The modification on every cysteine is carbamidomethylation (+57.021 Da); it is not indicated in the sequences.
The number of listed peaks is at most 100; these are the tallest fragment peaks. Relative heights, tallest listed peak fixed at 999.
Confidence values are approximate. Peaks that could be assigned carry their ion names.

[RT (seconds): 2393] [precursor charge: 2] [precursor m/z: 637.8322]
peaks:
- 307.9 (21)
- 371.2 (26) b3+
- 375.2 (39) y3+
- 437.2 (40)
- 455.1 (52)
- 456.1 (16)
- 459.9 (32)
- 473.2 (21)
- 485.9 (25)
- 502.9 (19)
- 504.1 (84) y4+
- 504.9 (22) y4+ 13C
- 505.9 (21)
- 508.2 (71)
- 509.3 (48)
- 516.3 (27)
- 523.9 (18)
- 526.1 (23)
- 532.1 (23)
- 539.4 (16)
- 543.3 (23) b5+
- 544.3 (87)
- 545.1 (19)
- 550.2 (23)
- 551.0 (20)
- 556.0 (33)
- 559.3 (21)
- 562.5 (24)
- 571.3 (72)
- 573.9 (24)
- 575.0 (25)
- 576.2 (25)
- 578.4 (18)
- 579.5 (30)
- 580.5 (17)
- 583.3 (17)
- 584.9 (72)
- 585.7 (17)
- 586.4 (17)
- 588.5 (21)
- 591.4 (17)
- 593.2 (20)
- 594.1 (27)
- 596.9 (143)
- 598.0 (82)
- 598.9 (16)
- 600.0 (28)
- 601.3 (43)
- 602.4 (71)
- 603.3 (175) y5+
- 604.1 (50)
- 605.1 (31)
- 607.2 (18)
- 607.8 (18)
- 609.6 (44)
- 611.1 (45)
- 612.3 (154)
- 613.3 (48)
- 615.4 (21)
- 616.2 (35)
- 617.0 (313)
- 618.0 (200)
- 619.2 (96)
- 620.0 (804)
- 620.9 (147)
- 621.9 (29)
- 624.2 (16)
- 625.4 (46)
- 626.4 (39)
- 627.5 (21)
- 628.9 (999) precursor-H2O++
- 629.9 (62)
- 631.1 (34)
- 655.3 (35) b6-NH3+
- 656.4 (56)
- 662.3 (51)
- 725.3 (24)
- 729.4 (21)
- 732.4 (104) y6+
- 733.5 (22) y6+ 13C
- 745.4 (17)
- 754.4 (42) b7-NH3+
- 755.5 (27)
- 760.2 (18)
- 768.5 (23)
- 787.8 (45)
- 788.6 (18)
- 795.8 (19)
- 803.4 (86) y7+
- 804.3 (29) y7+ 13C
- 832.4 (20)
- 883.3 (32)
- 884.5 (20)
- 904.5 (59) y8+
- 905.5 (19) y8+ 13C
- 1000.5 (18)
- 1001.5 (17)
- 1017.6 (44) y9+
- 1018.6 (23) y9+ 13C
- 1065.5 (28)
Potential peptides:
1) QELTAEVETVR 99%
Precursor mass error: -1.2 ppm
Share of listed intensity explained: 30%
Cleavages seen: 7 of 10

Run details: Proteins were cut into peptides with trypsin. Peptide fragmentation: CID. Low-resolution MS/MS; allow 0.5 m/z on fragment masses.